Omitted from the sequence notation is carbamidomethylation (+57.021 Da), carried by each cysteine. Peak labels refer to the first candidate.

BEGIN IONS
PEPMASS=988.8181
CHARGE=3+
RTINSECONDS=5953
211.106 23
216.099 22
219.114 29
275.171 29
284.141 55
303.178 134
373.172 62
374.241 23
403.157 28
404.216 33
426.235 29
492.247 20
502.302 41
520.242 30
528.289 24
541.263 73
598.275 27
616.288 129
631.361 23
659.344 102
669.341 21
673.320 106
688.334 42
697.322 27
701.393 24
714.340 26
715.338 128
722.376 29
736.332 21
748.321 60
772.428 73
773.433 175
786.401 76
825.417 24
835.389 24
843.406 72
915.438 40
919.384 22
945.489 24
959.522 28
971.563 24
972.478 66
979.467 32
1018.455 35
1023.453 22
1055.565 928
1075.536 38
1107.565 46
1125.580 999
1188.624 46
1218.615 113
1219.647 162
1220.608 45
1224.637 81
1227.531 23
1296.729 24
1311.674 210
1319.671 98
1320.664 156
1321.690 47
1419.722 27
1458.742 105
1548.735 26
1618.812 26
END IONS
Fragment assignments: y3 +GAR at 303.18; y6 +LQD at 659.34; y7 +L at 772.43; y9 +PW at 1055.57; y9^2 at 528.29; y10 +Y at 1218.62; y11 +T at 1319.67; y14 +AEV at 1618.81; b2 +FA at 219.11; b7 at 748.32; b9 +NG at 919.38; b10 +V at 1018.46; y11 M+1 at 1320.66
Interpretation: FAEDADVNGVLSQAEVTYPWLLQDGAR
Estimated confidence: very likely
Also possible: -
Modifications: none; Chemical formula: C132H198N34O44; Precursor error: +0.8 ppm; Explained intensity: 34%; Bonds covered: 11 of 26; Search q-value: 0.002; Protein match: ATP citrate synthase (acl2, A0A8S8ZNP2); Position in protein: 47-73; Species: Sordaria macrospora; Termini: one end was not made by the enzyme; Order not shown by the fragments: F1-A2, E3-V7, N8-G9, L11-Q13, A14-V16, P19-W20, L22-D24, G25-R27

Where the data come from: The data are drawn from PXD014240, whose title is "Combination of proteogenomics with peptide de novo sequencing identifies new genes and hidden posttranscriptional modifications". Sample species: Sordaria macrospora. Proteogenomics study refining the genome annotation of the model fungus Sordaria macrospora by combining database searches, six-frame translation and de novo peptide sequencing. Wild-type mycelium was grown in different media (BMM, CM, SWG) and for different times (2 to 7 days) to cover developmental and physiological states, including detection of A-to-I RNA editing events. Conditions of this sample: strain: R19027 (wild type); genotype: wild type; genome: PRJNA391581; material: mycelium; time: 7 days; medium: BMM liquid medium; method: trypsin digestion, pH 8. Proteolytic enzyme: trypsin.